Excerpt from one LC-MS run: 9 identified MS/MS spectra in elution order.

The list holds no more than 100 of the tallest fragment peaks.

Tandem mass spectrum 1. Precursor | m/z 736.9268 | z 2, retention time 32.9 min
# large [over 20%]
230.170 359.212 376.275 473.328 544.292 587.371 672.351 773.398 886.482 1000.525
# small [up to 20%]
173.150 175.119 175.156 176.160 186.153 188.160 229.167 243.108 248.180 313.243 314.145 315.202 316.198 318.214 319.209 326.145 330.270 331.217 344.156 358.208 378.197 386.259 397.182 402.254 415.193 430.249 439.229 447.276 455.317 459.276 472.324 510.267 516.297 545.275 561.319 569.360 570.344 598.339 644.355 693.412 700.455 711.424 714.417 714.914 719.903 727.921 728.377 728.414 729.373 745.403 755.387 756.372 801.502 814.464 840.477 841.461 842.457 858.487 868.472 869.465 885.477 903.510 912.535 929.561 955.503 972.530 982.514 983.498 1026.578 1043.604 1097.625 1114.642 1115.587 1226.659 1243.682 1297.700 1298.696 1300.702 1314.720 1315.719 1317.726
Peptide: (tmt)-EANQTINPK(tmt) (99%)
Modifications: a TMT 6/10/11-plex tag on the N-terminus and a TMT 6/10/11-plex tag on K9 | Elemental formula: C58[13C]8H111N15[15N]2O20 | Intensity explained: 81% | Cleavages seen: 8 of 8 | Residues the ladder does not order: none
Matched peaks: 230.170 (intact tag), 243.108 (internal NQ), 314.145 (internal ANQ), 326.145 (internal NQT-H2O), 331.217 (a1), 344.156 (internal NQT), 359.212 (b1), 376.275 (y1), 402.254 (a2), 415.193 (internal ANQT), 430.249 (b2), 455.317 (y2-H2O), 473.328 (y2), 516.297 (a3), 544.292 (b3), 569.360 (y3-H2O), 570.344 (y3-NH3), 587.371 (y3), 644.355 (a4), 672.351 (b4), 700.455 (y4), 727.921 (precursor-H2O++), 728.414 (precursor-NH3++), 745.403 (a5), 755.387 (b5-H2O), 756.372 (b5-NH3), 773.398 (b5), 801.502 (y5), 858.487 (a6), 868.472 (b6-H2O), 886.482 (b6), 912.535 (y6-NH3), 929.561 (y6), 972.530 (a7), 982.514 (b7-H2O), 983.498 (b7-NH3), 1000.525 (b7), 1026.578 (y7-NH3), 1043.604 (y7), 1114.642 (y8)

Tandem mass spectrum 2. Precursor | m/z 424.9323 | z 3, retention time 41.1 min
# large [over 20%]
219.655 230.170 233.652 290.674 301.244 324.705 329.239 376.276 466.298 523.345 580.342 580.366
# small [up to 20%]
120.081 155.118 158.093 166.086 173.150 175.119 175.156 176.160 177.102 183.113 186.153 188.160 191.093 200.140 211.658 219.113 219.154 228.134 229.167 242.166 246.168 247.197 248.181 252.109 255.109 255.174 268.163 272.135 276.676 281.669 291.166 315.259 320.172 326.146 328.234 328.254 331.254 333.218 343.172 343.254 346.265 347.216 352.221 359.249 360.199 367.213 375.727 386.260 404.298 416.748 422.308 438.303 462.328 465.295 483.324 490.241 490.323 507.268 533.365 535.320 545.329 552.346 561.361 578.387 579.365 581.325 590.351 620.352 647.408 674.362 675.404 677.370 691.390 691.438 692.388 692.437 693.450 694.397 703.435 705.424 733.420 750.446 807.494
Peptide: (tmt)-VHNIGFK(tmt) (99%)
Modifications: a TMT 6/10/11-plex tag on the N-terminus and a TMT 6/10/11-plex tag on K7 | Elemental formula: C54[13C]8H99N13[15N]2O13 | Intensity explained: 69% | Cleavages seen: 6 of 6 | Residues the ladder does not order: none
Matched peaks: 120.081 (Imm-F), 200.140 (internal NI-CO), 228.134 (internal NI), 230.170 (intact tag), 233.652 (b2++), 252.109 (internal HN), 281.669 (b3-H2O++), 290.674 (b3++), 301.244 (a1), 329.239 (b1), 347.216 (b4++), 359.249 (y1-NH3), 367.213 (b5-NH3++), 375.727 (b5++), 376.276 (y1), 438.303 (a2), 466.298 (b2), 523.345 (y2), 552.346 (a3), 580.342 (b3), 580.366 (y3), 693.450 (y4), 733.420 (b5-NH3), 750.446 (b5), 807.494 (y5)

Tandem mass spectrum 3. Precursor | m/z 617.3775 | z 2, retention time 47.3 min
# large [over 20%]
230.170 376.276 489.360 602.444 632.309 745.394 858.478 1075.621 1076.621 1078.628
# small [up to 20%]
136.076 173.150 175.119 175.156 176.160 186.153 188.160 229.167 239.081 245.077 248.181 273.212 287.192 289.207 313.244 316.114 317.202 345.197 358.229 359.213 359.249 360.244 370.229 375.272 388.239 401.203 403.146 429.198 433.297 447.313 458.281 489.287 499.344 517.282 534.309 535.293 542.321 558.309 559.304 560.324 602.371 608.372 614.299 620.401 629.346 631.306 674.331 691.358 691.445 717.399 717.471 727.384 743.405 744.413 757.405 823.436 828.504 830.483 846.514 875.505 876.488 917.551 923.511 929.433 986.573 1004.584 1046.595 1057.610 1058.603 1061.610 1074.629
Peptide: (tmt)-SAEDIIK(tmt) (99%)
Modifications: a TMT 6/10/11-plex tag on the N-terminus and a TMT 6/10/11-plex tag on K7 | Elemental formula: C49[13C]8H98N10[15N]2O17 | Intensity explained: 67% | Cleavages seen: 6 of 6 | Residues the ladder does not order: none
Matched peaks: 230.170 (intact tag), 245.077 (internal ED), 289.207 (a1), 316.114 (internal AED), 317.202 (b1), 359.249 (y1-NH3), 360.244 (a2), 370.229 (b2-H2O), 376.276 (y1), 388.239 (b2), 429.198 (internal AEDI), 489.287 (a3), 489.360 (y2), 517.282 (b3), 602.444 (y3), 608.372 (precursor-H2O++), 614.299 (b4-H2O), 632.309 (b4), 717.399 (a5), 717.471 (y4), 727.384 (b5-H2O), 745.394 (b5), 828.504 (y5-H2O), 830.483 (a6), 846.514 (y5), 858.478 (b6), 917.551 (y6)

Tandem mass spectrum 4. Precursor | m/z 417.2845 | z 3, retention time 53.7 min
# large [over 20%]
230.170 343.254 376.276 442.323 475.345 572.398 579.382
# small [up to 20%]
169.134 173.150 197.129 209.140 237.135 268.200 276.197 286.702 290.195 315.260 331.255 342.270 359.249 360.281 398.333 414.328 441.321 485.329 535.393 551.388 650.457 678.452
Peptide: (tmt)-IVHVPVK(tmt) (99%)
Modifications: a TMT 6/10/11-plex tag on the N-terminus and a TMT 6/10/11-plex tag on K7 | Elemental formula: C54[13C]8H106N12[15N]2O12 | Intensity explained: 95% | Cleavages seen: 6 of 6 | Residues the ladder does not order: none
Matched peaks: 169.134 (internal VP-CO), 197.129 (internal VP), 209.140 (internal VH-CO), 230.170 (intact tag), 237.135 (internal VH), 286.702 (y3++), 290.195 (b3++), 315.260 (a1), 343.254 (b1), 359.249 (y1-NH3), 376.276 (y1), 414.328 (a2), 442.323 (b2), 475.345 (y2), 551.388 (a3), 572.398 (y3), 579.382 (b3), 650.457 (a4), 678.452 (b4)

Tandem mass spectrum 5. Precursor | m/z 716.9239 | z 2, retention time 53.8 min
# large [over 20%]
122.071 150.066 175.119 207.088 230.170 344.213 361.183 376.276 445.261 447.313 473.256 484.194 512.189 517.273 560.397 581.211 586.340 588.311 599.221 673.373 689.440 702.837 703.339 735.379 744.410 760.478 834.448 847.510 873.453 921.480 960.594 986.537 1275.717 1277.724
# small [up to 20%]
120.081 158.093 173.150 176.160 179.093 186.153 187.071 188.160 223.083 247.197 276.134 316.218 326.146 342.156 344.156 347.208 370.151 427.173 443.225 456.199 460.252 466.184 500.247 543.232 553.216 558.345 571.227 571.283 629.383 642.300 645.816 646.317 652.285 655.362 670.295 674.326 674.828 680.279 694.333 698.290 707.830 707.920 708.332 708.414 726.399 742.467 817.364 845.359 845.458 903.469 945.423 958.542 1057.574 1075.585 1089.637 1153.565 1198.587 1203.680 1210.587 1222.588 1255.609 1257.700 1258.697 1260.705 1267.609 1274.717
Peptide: (tmt)-NEISAELAK(tmt) (99%)
Modifications: a TMT 6/10/11-plex tag on the N-terminus and a TMT 6/10/11-plex tag on K9 | Elemental formula: C57[13C]8H111N13[15N]2O20 | Intensity explained: 44% | Cleavages seen: 8 of 8 | Residues the ladder does not order: none
Matched peaks: 230.170 (intact tag), 316.218 (a1), 344.213 (b1), 376.276 (y1), 445.261 (a2), 447.313 (y2), 473.256 (b2), 558.345 (a3), 560.397 (y3), 586.340 (b3), 655.362 (b4-H2O), 673.373 (b4), 689.440 (y4), 707.920 (precursor-H2O++), 708.414 (precursor-NH3++), 726.399 (b5-H2O), 742.467 (y5-H2O), 744.410 (b5), 760.478 (y5), 845.458 (a6), 847.510 (y6), 873.453 (b6), 958.542 (a7), 960.594 (y7), 986.537 (b7), 1057.574 (b8), 1089.637 (y8)

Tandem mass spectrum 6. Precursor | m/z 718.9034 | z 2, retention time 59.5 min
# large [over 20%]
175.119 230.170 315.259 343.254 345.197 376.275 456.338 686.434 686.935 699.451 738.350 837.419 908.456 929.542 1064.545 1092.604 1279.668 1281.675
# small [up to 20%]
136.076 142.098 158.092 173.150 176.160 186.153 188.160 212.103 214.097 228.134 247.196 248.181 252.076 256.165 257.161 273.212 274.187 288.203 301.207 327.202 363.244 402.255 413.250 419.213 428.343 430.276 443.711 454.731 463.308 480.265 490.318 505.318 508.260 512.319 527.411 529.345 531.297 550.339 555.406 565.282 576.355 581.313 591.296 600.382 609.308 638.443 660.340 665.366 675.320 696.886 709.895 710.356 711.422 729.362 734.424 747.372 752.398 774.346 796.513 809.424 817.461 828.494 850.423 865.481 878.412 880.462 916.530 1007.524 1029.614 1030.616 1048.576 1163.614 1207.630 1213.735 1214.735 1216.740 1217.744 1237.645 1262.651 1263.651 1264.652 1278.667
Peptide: (tmt)-DYTEVAVGVVR (99%)
Modifications: a TMT 6/10/11-plex tag on the N-terminus | Elemental formula: C61[13C]4H106N15[15N]O20 | Intensity explained: 50% | Cleavages seen: 10 of 10 | Residues the ladder does not order: none
Matched peaks: 136.076 (Imm-Y), 158.092 (y1-NH3), 175.119 (y1), 228.134 (internal AVG), 230.170 (intact tag), 256.165 (internal VGV), 257.161 (y2-NH3), 274.187 (y2), 327.202 (internal VAVG), 345.197 (b1), 413.250 (y4-NH3), 430.276 (y4), 480.265 (a2), 508.260 (b2), 512.319 (y5-NH3), 529.345 (y5), 581.313 (a3), 591.296 (b3-H2O), 600.382 (y6), 609.308 (b3), 699.451 (y7), 709.895 (precursor-H2O++), 710.356 (a4), 738.350 (b4), 809.424 (a5), 828.494 (y8), 837.419 (b5), 880.462 (a6), 908.456 (b6), 929.542 (y9), 1007.524 (b7), 1064.545 (b8), 1092.604 (y10), 1163.614 (b9)

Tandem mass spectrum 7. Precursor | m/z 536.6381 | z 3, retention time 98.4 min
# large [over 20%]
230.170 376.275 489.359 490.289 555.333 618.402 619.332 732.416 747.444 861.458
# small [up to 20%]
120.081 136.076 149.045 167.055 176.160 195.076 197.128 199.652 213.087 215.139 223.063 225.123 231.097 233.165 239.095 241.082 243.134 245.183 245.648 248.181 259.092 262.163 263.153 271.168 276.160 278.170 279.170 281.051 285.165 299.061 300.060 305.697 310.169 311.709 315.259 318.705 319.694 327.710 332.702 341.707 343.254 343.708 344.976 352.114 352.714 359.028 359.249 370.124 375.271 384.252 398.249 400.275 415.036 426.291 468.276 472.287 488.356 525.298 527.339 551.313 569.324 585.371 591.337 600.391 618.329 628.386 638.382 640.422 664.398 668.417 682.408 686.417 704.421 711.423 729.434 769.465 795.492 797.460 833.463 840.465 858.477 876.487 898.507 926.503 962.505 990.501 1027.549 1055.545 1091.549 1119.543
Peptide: (tmt)-IM(ox)ELEEELK(tmt) (99%)
Modifications: a TMT 6/10/11-plex tag on the N-terminus, oxidation on M2 and a TMT 6/10/11-plex tag on K9 | Elemental formula: C65[13C]8H124N12[15N]2O23S | Intensity explained: 71% | Cleavages seen: 8 of 8 | Residues the ladder does not order: none
Matched peaks: 215.139 (internal EL-CO), 225.123 (internal EL-H2O), 230.170 (intact tag), 231.097 (internal EE-CO), 241.082 (internal EE-H2O), 243.134 (internal EL), 245.183 (y2++), 259.092 (internal EE), 315.259 (a1), 343.254 (b1), 359.249 (y1-NH3), 376.275 (y1), 426.291 (b2-CH4SO), 489.359 (y2), 490.289 (b2), 555.333 (b3-CH4SO), 591.337 (a3), 600.391 (y3-H2O), 618.402 (y3), 619.332 (b3), 668.417 (b4-CH4SO), 704.421 (a4), 729.434 (y4-H2O), 732.416 (b4), 747.444 (y4), 797.460 (b5-CH4SO), 833.463 (a5), 858.477 (y5-H2O), 861.458 (b5), 876.487 (y5), 926.503 (b6-CH4SO), 962.505 (a6), 990.501 (b6), 1055.545 (b7-CH4SO), 1091.549 (a7), 1119.543 (b7)

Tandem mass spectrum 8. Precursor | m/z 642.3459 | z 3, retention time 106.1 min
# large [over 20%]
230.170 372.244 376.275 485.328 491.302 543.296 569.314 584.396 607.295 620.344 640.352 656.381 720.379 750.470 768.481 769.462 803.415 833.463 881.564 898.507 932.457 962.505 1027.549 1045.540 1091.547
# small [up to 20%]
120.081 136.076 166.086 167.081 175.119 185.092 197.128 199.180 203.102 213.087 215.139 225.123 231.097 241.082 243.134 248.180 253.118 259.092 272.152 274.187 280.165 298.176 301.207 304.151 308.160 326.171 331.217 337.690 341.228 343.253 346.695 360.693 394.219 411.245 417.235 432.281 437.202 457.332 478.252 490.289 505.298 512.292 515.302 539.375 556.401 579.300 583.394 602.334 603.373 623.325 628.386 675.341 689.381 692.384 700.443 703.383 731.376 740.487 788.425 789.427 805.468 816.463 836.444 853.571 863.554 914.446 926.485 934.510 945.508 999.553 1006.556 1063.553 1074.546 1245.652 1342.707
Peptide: (tmt)-TM(ox)ELIEELTEDK(tmt) (99%)
Modifications: a TMT 6/10/11-plex tag on the N-terminus, oxidation on M2 and a TMT 6/10/11-plex tag on K12 | Elemental formula: C77[13C]8H143N15[15N]2O30S | Intensity explained: 47% | Cleavages seen: 10 of 11 | Residues the ladder does not order: L8-T9
Matched peaks: 230.170 (intact tag), 331.217 (b1), 376.275 (y1), 478.252 (b2), 491.302 (y2), 543.296 (b3-CH4SO), 579.300 (a3), 602.334 (y3-H2O), 607.295 (b3), 620.344 (y3), 656.381 (b4-CH4SO), 692.384 (a4), 703.383 (y4-H2O), 720.379 (b4), 769.462 (b5-CH4SO), 805.468 (a5), 816.463 (y5-H2O), 833.463 (b5), 898.507 (b6-CH4SO), 934.510 (a6), 945.508 (y6-H2O), 962.505 (b6), 1027.549 (b7-CH4SO), 1063.553 (a7), 1074.546 (y7-H2O), 1091.547 (b7)
Another precursor seems to contribute: (tmt)-AAIVPSLIEYAGTHVR (3+), giving 175.119 (y1), 274.187 (y2), 372.244 (b2), 411.245 (y3), 485.328 (b3), 512.292 (y4), 569.314 (y5), 584.396 (b4), 640.352 (y6), 768.481 (b6), 803.415 (y7), 881.564 (b7), 932.457 (y8), 1045.540 (y9), 1245.652 (y11), 1342.707 (y12)

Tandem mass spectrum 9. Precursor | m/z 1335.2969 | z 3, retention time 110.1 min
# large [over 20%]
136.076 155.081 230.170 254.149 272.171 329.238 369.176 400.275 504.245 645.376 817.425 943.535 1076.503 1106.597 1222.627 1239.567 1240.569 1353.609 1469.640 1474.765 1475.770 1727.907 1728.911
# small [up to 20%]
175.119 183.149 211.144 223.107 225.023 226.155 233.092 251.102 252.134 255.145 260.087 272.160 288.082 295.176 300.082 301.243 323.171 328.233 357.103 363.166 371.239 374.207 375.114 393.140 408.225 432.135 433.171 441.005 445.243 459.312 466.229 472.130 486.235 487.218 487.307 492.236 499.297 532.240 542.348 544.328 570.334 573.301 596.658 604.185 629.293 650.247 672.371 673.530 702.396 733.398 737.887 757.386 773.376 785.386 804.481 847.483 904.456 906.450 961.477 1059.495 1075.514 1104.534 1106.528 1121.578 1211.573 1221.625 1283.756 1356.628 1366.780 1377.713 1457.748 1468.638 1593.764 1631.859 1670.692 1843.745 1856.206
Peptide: (tmt)-VASGTGDSGDYNDSDGDYSAIPGVPGVDYPIYAQVPR (99%)
Modifications: a TMT 6/10/11-plex tag on the N-terminus | Elemental formula: C172[13C]4H260N43[15N]O63 | Intensity explained: 89% | Cleavages seen: 26 of 36 | Residues the ladder does not order: S14-D15, G16-I21, P22-V24, G26-V27, P30-I31
Matched peaks: 136.076 (Imm-Y), 155.081 (internal PG), 175.119 (y1), 183.149 (internal IP-CO), 211.144 (internal IP), 223.107 (internal YS-CO), 230.170 (intact tag), 233.092 (internal YS-H2O), 251.102 (internal YS), 254.149 (internal PGV), 255.145 (y2-NH3), 260.087 (internal GDS), 272.160 (internal SAI), 272.171 (y2), 288.082 (internal DGD), 301.243 (a1), 329.238 (b1), 363.166 (internal YAQ), 369.176 (internal PGVD), 371.239 (y3), 374.207 (internal YPI), 375.114 (internal DSGD), 393.140 (internal DYN), 400.275 (b2), 408.225 (internal PGVPG), 432.135 (internal NDSD), 445.243 (internal PIYA), 459.312 (a3), 487.307 (b3), 499.297 (y4), 532.240 (internal PGVDY), 544.328 (b4), 570.334 (y5), 573.301 (internal PIYAQ), 629.293 (internal PGVDYP), 645.376 (b5), 672.371 (internal PIYAQV), 702.396 (b6), 733.398 (y6), 737.887 (y13++), 817.425 (b7), 904.456 (b8), 943.535 (y8), 961.477 (b9), 1076.503 (b10), 1106.597 (y9), 1211.573 (a11), 1221.625 (y10), 1222.627 (y10 isotope), 1239.567 (b11), 1240.569 (b11 isotope), 1353.609 (b12), 1377.713 (y12), 1457.748 (y13-NH3), 1468.638 (b13), 1469.640 (b13 isotope), 1474.765 (y13), 1475.770 (y13 isotope), 1670.692 (b15), 1727.907 (y16), 1728.911 (y16 isotope)

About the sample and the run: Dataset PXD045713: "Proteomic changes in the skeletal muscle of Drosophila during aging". This sample is of Drosophila melanogaster origin. Recorded for this sample: run type: fraction series; strain: w1118; material: thorax (skeletal muscle), male; mixed conditions: age 1 week and 8 weeks; fraction: 10. Proteolytic enzyme: trypsin. Instrument: Orbitrap Fusion, HCD.